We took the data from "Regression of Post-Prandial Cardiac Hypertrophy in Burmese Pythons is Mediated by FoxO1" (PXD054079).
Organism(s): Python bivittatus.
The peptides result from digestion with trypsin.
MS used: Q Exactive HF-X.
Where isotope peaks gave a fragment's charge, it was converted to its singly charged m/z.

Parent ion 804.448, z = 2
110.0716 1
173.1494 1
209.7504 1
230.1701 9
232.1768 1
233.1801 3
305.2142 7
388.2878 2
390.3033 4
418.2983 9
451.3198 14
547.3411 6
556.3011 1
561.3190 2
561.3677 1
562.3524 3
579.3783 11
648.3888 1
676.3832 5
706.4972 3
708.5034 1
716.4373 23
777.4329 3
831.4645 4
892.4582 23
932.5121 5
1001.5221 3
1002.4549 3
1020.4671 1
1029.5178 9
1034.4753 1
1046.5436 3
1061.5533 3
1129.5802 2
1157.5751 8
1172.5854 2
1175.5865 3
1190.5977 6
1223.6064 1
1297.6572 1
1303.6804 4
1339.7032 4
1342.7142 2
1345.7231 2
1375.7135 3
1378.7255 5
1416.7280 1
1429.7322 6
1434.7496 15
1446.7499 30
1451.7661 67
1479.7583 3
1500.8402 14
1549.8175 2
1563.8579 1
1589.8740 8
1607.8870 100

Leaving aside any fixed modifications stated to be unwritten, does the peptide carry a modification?
Yes, this peptide carries a TMTpro tag on the N-terminus and a TMTpro tag on K8.

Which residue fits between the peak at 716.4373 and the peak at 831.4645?
The separation is 115.0272, consistent with aspartate (D) at residue mass 115.0269.

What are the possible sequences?
[TMTpro]-LEETDHQK[TMTpro]
ID confidence: 0.99

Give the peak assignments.
* 110.0716 = imm H
* 305.2142 = whole tag
* 390.3033 = a1
* 418.2983 = b1
* 451.3198 = y1
* 547.3411 = b2
* 561.3677 = y2-H2O
* 562.3524 = y2-NH3
* 579.3783 = y2
* 648.3888 = a3
* 676.3832 = b3
* 716.4373 = y3
* 777.4329 = b4
* 831.4645 = y4
* 892.4582 = b5
* 932.5121 = y5
* 1001.5221 = a6
* 1029.5178 = b6
* 1061.5533 = y6
* 1129.5802 = a7
* 1157.5751 = b7
* 1172.5854 = y7-H2O
* 1190.5977 = y7
* 1607.8870 = p

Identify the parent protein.
Plectin isoform X1 (LOC103048428, A0A9F3QTW4), residues 2195 to 2202.